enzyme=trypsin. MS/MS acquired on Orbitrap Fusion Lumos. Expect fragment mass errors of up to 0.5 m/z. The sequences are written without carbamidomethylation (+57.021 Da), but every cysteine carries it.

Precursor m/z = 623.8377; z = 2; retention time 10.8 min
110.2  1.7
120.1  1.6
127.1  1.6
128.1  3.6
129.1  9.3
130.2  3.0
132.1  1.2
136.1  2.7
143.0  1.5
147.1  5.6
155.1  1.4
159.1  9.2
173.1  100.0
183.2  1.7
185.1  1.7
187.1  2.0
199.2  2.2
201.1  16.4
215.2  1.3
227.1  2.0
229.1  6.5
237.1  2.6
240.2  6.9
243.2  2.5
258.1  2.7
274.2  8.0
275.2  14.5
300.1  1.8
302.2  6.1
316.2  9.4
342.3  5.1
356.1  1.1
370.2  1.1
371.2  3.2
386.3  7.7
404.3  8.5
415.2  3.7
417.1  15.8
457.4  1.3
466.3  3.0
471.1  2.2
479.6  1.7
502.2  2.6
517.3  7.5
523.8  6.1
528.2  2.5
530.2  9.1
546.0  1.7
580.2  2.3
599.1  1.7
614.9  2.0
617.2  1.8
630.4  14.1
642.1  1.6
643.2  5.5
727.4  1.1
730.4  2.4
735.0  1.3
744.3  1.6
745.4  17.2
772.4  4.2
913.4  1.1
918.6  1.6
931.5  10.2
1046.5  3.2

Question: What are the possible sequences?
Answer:
* SIDWDLLEKK - high, 99%

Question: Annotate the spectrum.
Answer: {"129.1": "y1-H2O", "147.1": "y1", "159.1": "immonium W", "173.1": "a2", "201.1": "b2", "258.1": "y2-NH3", "275.2": "y2", "316.2": "b3", "386.3": "y3-H2O", "404.3": "y3", "466.3": "y7(2+)", "502.2": "b4", "517.3": "y4", "523.8": "y8(2+)", "614.9": "precursor-H2O(2+)", "630.4": "y5", "730.4": "b6", "745.4": "y6", "931.5": "y7", "1046.5": "y8"}

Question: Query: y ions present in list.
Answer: y1, y2, y3, y4, y5, y6, y7 and y8.